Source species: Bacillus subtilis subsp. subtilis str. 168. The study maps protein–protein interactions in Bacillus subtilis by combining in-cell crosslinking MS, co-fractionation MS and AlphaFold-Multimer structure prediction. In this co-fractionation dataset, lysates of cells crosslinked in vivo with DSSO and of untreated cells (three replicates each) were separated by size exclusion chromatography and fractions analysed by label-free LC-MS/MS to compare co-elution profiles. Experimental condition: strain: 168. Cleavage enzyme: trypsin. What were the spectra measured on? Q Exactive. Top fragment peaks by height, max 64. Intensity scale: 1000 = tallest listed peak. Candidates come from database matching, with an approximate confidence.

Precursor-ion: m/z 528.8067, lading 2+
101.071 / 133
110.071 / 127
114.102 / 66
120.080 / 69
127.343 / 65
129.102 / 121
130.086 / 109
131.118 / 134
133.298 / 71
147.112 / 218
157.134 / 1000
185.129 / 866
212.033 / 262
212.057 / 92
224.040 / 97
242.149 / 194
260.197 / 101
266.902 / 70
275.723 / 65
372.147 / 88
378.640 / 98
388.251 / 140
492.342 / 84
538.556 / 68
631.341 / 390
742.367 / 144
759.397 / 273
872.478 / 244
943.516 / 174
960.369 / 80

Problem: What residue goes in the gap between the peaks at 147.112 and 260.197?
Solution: Gap of 113.085 observed, consistent with residue mass 113.084 for leucine or isoleucine (L/I).

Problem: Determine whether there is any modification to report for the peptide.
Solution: No reportable modification.

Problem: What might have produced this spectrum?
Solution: LALQNEQLK
Confidence in the match: 0.99
Other candidates: none in contention

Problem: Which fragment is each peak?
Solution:
y1: 147.112
y2: 260.197
y3: 388.251
y5: 631.341
y6: 759.397
y7: 872.478
y8: 943.516
b2: 185.129
y1-18: 129.102
y1-17: 130.086
y6-17: 742.367
a2: 157.134
int(LQ): 242.149
int(QNE): 372.147
Imm-Q: 101.071

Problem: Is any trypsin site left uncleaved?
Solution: None present.

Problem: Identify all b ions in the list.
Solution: b2.

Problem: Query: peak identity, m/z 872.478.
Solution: The m/z 872.478 peak is y7, meaning the last 7 residues (LQNEQLK), charge 1+.